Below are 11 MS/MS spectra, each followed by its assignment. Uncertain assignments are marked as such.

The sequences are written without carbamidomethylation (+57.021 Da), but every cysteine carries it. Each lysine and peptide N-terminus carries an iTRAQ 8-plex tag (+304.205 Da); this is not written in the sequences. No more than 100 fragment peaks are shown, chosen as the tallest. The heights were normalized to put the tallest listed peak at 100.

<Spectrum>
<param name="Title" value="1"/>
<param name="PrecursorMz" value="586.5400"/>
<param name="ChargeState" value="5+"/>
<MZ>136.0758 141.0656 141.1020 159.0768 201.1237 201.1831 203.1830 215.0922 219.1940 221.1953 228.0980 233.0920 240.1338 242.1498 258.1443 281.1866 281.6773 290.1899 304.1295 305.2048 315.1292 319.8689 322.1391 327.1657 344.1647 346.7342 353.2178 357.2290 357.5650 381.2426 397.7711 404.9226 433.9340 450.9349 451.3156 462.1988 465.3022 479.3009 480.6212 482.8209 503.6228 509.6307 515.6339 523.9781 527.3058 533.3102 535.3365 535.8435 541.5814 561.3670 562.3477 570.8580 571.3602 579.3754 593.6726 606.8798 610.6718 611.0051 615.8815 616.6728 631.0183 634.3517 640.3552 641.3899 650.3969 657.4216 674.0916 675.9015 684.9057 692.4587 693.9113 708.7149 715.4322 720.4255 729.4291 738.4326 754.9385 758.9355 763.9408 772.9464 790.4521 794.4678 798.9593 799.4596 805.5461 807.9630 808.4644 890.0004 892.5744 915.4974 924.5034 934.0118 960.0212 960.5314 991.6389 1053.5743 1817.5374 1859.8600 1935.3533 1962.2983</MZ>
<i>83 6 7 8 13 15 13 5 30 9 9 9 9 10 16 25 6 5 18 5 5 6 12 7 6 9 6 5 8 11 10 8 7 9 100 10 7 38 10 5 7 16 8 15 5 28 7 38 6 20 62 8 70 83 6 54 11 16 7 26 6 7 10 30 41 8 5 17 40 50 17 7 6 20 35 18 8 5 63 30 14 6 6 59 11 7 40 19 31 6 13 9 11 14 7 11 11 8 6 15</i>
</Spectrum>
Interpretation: KGYLAASSASAYSAVSLLQK picked at isotope +1
Match confidence: confident
Chemical formula: C111[13C]21H219N32[15N]3O38
Monoisotopic mass: 2926.6896 Da
Share of listed intensity explained: 67%
Order not fixed by the main ion series: K1-G2, S13-A14
Ion assignments:
mz,ion
451.3156,y1
136.0758,imm Y
579.3754,y2
571.3602,b5^2
763.9408,b10-H2O^2
562.3477,y2-NH3
799.4596,b11-H2O^2
606.8798,b6^2
692.4587,y3
650.3969,b7^2
684.9057,b8-H2O^2
808.4644,b11^2
535.8435,b4^2
479.3009,b3^2
729.4291,b9^2
892.5744,y5
772.9464,b10^2
641.3899,b7-H2O^2
561.3670,y2-H2O
720.4255,b9-H2O^2
890.0004,b12^2
304.1295,internal SAY-H2O
693.9113,b8^2
258.1443,internal SAV
960.5314,b14-H2O^2 13C
201.1237,internal SL
924.5034,b13-H2O^2
322.1391,internal SAY
805.5461,y4
1053.5743,b16-NH3^2
960.0212,b14-H2O^2
242.1498,internal LQ
397.7711,b2^2
346.7342,y3^2
240.1338,internal SAV-H2O
159.0768,internal AS
991.6389,y6
281.6773,y2-NH3^2
141.0656,internal AS-H2O
290.1899,y2^2

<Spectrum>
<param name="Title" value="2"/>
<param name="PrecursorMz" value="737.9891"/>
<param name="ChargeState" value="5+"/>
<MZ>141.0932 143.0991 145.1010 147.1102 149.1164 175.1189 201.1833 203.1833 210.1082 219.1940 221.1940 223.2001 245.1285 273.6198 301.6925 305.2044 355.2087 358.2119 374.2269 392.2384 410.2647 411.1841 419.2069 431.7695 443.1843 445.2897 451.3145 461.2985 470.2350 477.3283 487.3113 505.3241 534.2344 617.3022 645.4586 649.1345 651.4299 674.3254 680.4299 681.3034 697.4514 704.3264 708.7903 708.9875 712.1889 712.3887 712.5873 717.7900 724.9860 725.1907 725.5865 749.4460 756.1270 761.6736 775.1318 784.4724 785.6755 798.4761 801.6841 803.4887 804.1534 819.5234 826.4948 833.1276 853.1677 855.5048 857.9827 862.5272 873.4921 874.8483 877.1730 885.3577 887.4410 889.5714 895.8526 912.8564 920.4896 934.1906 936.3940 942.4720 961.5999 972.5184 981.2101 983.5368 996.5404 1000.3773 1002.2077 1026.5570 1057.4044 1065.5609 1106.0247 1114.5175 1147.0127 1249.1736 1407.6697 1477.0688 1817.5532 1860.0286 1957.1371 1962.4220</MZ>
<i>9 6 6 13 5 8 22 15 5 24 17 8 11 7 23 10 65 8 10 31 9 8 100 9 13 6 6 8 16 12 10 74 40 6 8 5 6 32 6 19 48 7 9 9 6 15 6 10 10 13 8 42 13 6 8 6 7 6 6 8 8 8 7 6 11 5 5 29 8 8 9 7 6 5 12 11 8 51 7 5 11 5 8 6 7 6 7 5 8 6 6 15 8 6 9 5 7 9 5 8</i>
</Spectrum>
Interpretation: SIPFLVKPDKLDGSM(+15.99)AGDM(+15.99)GFDPM(+15.99)R picked at isotope +1
Match confidence: probable
Could also be: SIPFLVKPDKLDGSM(+15.99)AGDM(+15.99)GFDP(+15.99)MR picked at isotope +1, unlikely
Chemical formula: C141[13C]21H262N39[15N]3O48S3
Monoisotopic mass: 3683.9129 Da
Share of listed intensity explained: 60%
Order not fixed by the main ion series: P3-F4, P8-D9, K10-L11, M19-G20, P23-M24
Ion assignments under the best match:
mz,ion
419.2069,y3
505.3241,b2
355.2087,y3-CH4SO
934.1906,b18^3
697.4514,b7^2
749.4460,b4
534.2344,y4
674.3254,y6-CH4SO
392.2384,b1
862.5272,b5
681.3034,y5
470.2350,y4-CH4SO
725.1907,prec-CH4SO^5 13C
756.1270,b12^3
443.1843,y7^2
477.3283,a2
895.8526,b17^3
961.5999,b6
245.1285,internal PF
853.1677,b15^3
717.7900,b11^3
724.9860,prec-CH4SO^5
487.3113,b2-H2O
411.1841,y7-CH4SO^2
803.4887,b9^2
645.4586,internal LVK
1057.4044,y9
175.1189,y1
873.4921,internal PDKLD
775.1318,b13^3
358.2119,internal IPF
804.1534,b14^3
885.3577,y7
1002.2077,b20^3
936.3940,y8-CH4SO
1000.3773,y8
617.3022,y5-CH4SO
889.5714,internal PFLVK
210.1082,y3^2

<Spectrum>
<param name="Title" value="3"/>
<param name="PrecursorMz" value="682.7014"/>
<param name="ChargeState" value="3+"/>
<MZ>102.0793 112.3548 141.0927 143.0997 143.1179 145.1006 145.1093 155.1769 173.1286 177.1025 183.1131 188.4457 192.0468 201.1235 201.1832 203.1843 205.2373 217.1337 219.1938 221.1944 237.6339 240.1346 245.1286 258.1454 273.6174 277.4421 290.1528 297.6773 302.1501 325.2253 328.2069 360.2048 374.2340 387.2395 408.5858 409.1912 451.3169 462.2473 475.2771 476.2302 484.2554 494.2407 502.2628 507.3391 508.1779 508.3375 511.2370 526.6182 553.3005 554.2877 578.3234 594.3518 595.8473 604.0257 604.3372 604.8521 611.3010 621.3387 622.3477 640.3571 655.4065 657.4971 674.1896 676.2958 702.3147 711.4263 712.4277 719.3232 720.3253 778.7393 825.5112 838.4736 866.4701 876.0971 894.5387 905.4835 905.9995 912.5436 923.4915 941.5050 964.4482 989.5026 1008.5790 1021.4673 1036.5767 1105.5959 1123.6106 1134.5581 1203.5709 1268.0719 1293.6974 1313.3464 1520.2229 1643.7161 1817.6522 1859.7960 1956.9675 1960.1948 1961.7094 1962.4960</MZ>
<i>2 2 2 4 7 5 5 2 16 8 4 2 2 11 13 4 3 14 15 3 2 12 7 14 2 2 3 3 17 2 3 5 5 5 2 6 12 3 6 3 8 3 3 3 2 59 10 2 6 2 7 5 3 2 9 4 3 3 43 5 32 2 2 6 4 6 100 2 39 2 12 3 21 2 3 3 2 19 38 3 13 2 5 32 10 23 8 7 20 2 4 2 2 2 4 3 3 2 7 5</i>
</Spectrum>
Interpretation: S(+79.97)TFPFGISLGFGK
Match confidence: probable
Could also be: ST(+79.97)FPFGISLGFGK, unlikely
Chemical formula: C80[13C]14H145N20[15N]2O26P
Monoisotopic mass: 2045.0848 Da
Mass error: -1.2 ppm
Share of listed intensity explained: 66%
Order not fixed by the main ion series: S1-F3, P4-F5
Ion assignments under the best match:
mz,ion
712.4277,y4
508.3375,y2
622.3477,b3-H3PO4
720.3253,b3
923.4915,b6-H3PO4
655.4065,y3
1021.4673,b6
866.4701,b5-H3PO4
1203.5709,b8-H2O
912.5436,y6
302.1501,internal PFG
173.1286,internal IS-CO
258.1454,internal GIS
217.1337,internal FP-CO
964.4482,b5
451.3169,y1
240.1346,internal GIS-H2O
825.5112,y5
201.1235,internal IS
1036.5767,b7-H3PO4
1123.6106,b8-H3PO4
245.1286,internal FP
1134.5581,b7
475.2771,b2-H3PO4
702.3147,b3-H2O
183.1131,internal IS-H2O
328.2069,y3^2
502.2628,internal PFGIS
894.5387,y6-H2O

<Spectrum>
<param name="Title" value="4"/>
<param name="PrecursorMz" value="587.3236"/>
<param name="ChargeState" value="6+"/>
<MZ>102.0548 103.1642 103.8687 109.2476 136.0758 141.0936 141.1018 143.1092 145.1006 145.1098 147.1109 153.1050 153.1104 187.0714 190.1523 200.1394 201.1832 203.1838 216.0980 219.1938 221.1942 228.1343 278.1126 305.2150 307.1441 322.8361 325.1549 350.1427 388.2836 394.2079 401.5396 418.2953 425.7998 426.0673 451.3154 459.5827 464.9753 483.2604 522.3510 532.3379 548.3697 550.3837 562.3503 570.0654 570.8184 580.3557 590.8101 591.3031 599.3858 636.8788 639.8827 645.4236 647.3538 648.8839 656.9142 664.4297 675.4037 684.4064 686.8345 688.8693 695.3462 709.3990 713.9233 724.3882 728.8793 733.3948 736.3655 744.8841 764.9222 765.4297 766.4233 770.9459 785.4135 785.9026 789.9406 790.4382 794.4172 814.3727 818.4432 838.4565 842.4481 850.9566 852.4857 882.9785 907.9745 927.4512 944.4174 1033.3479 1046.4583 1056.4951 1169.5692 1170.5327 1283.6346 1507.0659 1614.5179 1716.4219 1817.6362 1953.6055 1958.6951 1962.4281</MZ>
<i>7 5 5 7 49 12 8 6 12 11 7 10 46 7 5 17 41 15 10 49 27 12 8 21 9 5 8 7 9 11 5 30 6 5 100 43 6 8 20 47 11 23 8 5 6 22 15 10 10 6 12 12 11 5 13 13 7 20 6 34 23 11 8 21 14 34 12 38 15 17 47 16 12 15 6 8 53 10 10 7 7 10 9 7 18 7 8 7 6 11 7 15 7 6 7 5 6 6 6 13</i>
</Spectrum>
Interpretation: LNLEDNDRDVVINYNNDKTNVK picked at isotope +1
Match confidence: confident
Chemical formula: C130[13C]21H249N42[15N]3O50
Monoisotopic mass: 3516.8941 Da
Share of listed intensity explained: 37%
Order not fixed by the main ion series: E4-D9, K18-T19
Ion assignments:
mz,ion
451.3154,y1
794.4172,b11^2
136.0758,imm Y
532.3379,b2
744.8841,b10^2
418.2953,b1
695.3462,b9^2
550.3837,y2
305.2150,intact tag
907.9745,b13^2
770.9459,y8^2
785.9026,b11-NH3^2
664.4297,y3
656.9142,y6^2
645.4236,b3
785.4135,b11-H2O^2
736.3655,b10-NH3^2
850.9566,b12^2
599.3858,y5^2
852.4857,y9^2
713.9233,y7^2
842.4481,b12-NH3^2
102.0548,imm E
686.8345,b9-NH3^2

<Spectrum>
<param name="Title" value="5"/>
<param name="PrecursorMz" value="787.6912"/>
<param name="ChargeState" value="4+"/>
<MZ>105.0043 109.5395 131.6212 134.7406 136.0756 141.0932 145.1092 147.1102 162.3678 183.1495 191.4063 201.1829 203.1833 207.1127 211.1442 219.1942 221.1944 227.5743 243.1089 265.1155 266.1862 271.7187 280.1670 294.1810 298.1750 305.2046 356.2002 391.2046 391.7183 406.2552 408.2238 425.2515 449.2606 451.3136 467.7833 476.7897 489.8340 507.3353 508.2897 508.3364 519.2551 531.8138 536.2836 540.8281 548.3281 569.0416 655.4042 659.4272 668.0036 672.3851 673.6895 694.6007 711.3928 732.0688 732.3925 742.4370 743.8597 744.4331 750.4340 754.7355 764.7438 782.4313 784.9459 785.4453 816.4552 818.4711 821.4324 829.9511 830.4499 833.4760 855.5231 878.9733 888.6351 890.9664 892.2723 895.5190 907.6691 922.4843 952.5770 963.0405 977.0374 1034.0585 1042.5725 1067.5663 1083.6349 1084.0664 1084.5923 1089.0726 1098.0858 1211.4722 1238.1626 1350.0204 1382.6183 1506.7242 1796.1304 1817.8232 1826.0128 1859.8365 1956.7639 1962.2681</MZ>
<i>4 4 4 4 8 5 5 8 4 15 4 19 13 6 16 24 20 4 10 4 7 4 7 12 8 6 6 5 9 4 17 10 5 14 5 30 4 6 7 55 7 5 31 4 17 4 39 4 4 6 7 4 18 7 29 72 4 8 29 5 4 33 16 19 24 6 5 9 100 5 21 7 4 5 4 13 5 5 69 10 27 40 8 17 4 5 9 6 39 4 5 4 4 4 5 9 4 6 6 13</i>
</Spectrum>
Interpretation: GSVYALGDKCPPVNQPLSFGK picked at isotope +1
Match confidence: confident
Chemical formula: C121[13C]21H228N35[15N]3O39S
Monoisotopic mass: 3145.7362 Da
Share of listed intensity explained: 57%
Order not fixed by the main ion series: G1-S2, G7-D8, P12-V13
Ion assignments:
mz,ion
830.4499,b10^2
742.4370,y4
508.3364,y2
1034.0585,b14^2
655.4042,y3
1098.0858,b15^2
782.4313,b5
536.2836,internal PPVNQ
476.7897,y6^2
750.4340,b9^2
977.0374,b13^2
855.5231,y5
711.3928,b4
408.2238,internal PPVN
548.3281,b3
1067.5663,b8
211.1442,internal PL
183.1495,internal PL-CO
451.3136,y1
895.5190,b6
294.1810,internal PPV
243.1089,internal NQ
298.1750,internal PLS
136.0756,imm Y
744.4331,y11^2
878.9733,b11^2
280.1670,internal PLS-H2O
1089.0726,b15-H2O^2
531.8138,y7-H2O^2
449.2606,b2
467.7833,y6-H2O^2
821.4324,b10-H2O^2
1238.1626,b18-NH3^2
540.8281,y7^2

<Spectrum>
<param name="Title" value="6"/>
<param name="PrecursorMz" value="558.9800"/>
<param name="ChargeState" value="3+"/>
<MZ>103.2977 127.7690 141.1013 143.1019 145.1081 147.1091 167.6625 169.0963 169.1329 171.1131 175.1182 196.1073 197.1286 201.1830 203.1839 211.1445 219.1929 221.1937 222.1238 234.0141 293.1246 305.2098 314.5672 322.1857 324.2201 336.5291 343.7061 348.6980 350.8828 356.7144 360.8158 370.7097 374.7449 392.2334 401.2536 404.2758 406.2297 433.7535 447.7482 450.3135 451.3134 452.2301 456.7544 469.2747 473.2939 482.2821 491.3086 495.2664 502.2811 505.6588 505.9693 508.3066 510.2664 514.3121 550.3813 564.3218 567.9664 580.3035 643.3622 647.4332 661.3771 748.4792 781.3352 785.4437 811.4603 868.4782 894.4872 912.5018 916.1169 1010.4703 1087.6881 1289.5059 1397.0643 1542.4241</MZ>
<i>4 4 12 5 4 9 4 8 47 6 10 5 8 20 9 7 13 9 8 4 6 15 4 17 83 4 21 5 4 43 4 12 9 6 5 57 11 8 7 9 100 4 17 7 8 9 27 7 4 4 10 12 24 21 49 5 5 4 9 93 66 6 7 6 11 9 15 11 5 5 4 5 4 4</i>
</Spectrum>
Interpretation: VSTS(+79.97)PATPVK
Match confidence: likely
Could also be: VST(+79.97)SPATPVK, unlikely
Ion assignments under the best match:
mz,ion
451.3134,y1
647.4332,y3
324.2201,y3^2
661.3771,b4-H3PO4
404.2758,b1
550.3813,y2
169.1329,internal PV-CO
491.3086,b2
305.2098,intact tag
141.1013,internal PA-CO
374.7449,y4^2
197.1286,internal PV
169.0963,internal PA
473.2939,b2-H2O
748.4792,y4
401.2536,y5-H2O^2
1010.4703,b7-H2O

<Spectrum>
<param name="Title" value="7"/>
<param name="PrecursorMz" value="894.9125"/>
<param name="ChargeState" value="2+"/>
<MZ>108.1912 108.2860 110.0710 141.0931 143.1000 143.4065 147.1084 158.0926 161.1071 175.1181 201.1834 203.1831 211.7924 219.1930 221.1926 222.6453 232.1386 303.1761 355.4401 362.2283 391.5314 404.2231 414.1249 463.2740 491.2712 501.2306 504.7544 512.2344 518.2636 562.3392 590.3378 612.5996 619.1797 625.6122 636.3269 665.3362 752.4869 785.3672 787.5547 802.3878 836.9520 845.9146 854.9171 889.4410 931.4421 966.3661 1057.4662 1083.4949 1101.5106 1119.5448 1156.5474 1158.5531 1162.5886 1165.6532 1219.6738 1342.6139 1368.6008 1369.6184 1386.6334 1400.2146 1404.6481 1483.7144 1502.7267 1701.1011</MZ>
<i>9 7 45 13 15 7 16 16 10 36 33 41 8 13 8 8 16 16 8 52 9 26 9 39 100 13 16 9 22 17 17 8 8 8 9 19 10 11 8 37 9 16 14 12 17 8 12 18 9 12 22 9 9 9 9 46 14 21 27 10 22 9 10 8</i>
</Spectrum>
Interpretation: GEVTS(+79.97)EHFNTAGR
Match confidence: likely
Could also be: GEVT(+79.97)SEHFNTAGR, unlikely
Ion assignments under the best match:
mz,ion
491.2712,b2
362.2283,b1
110.0710,imm H
463.2740,a2
802.3878,y7
175.1181,y1
404.2231,y4
518.2636,y5
665.3362,y6
562.3392,a3
590.3378,b3
931.4421,y8
158.0926,y1-NH3
845.9146,prec-H3PO4^2
232.1386,y2
303.1761,y3
501.2306,y5-NH3
889.4410,b6-H3PO4
785.3672,y7-NH3
1101.5106,y10-H3PO4

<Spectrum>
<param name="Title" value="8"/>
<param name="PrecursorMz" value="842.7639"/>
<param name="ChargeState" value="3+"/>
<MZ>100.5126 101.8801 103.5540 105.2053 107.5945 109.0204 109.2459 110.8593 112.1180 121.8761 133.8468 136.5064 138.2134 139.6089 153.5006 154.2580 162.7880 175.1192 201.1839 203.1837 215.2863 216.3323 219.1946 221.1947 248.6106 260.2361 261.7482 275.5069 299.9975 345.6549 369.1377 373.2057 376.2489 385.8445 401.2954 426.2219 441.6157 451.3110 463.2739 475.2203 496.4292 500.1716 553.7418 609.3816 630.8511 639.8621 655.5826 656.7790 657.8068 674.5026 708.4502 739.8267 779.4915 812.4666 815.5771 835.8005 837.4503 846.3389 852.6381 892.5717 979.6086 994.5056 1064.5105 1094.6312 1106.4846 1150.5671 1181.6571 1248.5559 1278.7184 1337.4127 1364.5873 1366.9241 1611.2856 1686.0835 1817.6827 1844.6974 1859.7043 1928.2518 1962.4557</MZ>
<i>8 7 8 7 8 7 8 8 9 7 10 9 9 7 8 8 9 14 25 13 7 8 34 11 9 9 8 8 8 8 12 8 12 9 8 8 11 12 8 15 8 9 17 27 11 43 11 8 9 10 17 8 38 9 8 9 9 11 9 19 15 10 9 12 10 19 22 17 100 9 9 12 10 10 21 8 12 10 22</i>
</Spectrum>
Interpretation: ASS(+79.97)M(+15.99)SIEAAPSDSLAVAHLIR
Match confidence: likely
Could also be: AS(+79.97)SM(+15.99)SIEAAPSDSLAVAHLIR, unlikely; ASSM(+15.99)S(+79.97)IEAAPSDSLAVAHLIR, unlikely
Ion assignments under the best match:
mz,ion
1278.7184,y12
639.8621,y12^2
779.4915,y7
609.3816,y5
1181.6571,y11
892.5717,y8
1150.5671,b9-H3PO4
1248.5559,b9
708.4502,y6
979.6086,y9
175.1192,y1
376.2489,b1
1094.6312,y10
846.3389,b5-H2O
630.8511,y12-H2O^2
1106.4846,b7
463.2739,b2

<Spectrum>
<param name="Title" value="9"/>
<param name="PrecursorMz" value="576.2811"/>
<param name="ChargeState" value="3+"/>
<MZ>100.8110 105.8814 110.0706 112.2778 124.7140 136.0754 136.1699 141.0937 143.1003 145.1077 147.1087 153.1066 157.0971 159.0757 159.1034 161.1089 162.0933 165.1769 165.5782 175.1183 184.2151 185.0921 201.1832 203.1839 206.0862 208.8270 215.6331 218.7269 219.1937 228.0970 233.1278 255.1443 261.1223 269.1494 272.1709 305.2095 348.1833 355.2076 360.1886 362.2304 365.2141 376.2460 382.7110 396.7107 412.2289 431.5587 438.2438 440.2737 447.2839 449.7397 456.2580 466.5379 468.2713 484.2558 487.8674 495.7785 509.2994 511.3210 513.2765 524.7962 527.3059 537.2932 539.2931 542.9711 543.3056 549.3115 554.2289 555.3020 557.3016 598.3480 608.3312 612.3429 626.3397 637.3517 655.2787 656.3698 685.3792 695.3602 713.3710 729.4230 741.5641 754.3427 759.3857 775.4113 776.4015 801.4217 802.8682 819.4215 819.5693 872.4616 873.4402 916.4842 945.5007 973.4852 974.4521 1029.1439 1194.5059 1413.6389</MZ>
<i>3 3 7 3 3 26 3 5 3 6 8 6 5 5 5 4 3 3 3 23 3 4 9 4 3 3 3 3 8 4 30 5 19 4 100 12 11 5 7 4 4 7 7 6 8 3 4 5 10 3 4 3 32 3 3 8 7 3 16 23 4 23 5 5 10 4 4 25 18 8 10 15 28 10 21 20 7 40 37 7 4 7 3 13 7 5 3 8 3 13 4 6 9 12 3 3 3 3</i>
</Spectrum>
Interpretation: YSASPYVTTT(+79.97)PR
Match confidence: confident
Chemical formula: C67[13C]7H116N18[15N]O26P
Monoisotopic mass: 1725.8282 Da
Mass error: -3.9 ppm
Share of listed intensity explained: 60%
Order not fixed by the main ion series: P5-Y6, T9-T10
Ion assignments:
mz,ion
272.1709,y2
695.3602,b4-H2O
713.3710,b4
468.2713,b1
233.1278,internal PY-CO
626.3397,b3
136.0754,imm Y
555.3020,b2
175.1183,y1
537.2932,b2-H2O
655.2787,y5
656.3698,y6-H3PO4
261.1223,internal PY
557.3016,y5-H3PO4
305.2095,intact tag
973.4852,b6
608.3312,b3-H2O
945.5007,a6
819.4215,y7-H3PO4
598.3480,a3
754.3427,y6
360.1886,internal PYV
685.3792,a4
916.4842,y8-H3PO4
440.2737,a1
355.2076,y3-H3PO4
157.0971,internal SP-CO
255.1443,y2-NH3
159.0757,internal SA
554.2289,y4
185.0921,internal SP
527.3059,a2

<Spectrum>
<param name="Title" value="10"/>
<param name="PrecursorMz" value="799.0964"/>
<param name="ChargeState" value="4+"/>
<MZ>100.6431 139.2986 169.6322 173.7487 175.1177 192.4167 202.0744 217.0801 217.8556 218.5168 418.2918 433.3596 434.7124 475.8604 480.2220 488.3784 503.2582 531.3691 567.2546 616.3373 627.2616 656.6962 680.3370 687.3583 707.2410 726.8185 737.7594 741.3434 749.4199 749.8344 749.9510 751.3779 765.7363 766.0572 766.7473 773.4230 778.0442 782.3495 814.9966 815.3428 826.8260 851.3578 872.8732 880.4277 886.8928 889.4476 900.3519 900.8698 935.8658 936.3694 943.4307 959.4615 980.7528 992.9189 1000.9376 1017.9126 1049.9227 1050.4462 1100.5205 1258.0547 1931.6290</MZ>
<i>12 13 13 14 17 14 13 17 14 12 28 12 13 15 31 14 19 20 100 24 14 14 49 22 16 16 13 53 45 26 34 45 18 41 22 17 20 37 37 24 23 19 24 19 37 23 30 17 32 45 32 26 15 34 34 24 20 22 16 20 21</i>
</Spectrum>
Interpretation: no peptide assigned

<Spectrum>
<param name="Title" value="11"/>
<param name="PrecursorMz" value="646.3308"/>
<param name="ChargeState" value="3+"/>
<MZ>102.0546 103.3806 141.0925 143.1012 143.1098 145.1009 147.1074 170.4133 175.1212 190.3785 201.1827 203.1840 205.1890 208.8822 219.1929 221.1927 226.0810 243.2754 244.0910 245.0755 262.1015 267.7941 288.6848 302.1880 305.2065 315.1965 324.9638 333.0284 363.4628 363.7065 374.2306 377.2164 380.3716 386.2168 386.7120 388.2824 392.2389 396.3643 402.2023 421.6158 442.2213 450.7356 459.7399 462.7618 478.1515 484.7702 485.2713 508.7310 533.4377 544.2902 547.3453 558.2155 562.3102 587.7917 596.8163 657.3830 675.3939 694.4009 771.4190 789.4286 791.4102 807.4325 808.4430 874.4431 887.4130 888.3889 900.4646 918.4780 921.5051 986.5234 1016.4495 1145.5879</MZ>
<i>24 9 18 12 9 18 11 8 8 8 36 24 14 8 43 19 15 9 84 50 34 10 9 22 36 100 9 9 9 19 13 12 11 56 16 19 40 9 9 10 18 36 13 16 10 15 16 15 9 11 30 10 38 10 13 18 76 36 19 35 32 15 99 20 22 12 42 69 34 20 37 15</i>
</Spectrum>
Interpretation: STS(+79.97)LNEINKQD
Match confidence: likely
Could also be: ST(+79.97)SLNEINKQD, unlikely
Ion assignments under the best match:
mz,ion
808.4430,y4
244.0910,y2-H2O
675.3939,b4-H3PO4
918.4780,b6-H3PO4
245.0755,y2-NH3
392.2389,b1
562.3102,b3-H3PO4
1016.4495,b6
305.2065,intact tag
694.4009,y3
789.4286,b5-H3PO4
921.5051,y5
262.1015,y2
791.4102,y4-NH3
547.3453,internal NK
102.0546,imm E
887.4130,b5
1145.5879,b8-H3PO4

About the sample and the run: The sample comes from Phaeodactylum tricornutum. Measurements were performed with LTQ Orbitrap Velos as the instrument.